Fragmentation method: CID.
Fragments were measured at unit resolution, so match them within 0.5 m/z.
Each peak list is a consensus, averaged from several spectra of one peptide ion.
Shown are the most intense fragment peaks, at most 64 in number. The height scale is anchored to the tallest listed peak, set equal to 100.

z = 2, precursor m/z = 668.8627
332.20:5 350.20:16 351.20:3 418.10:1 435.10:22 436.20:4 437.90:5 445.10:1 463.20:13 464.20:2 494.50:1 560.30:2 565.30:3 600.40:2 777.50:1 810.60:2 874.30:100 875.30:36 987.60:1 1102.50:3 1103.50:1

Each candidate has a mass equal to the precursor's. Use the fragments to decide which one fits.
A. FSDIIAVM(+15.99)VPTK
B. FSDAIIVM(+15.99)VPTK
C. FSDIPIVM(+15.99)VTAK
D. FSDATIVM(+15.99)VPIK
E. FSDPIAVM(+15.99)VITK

C fits best.

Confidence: 99%
Fragment matches: {"874.30": "y8", "875.30": "y8 iso1", "435.10": "a4", "350.20": "b3", "463.20": "b4", "332.20": "b3-H2O", "437.90": "y8^2+", "351.20": "b3 iso1", "565.30": "y5", "464.20": "b4 iso1", "560.30": "b5"}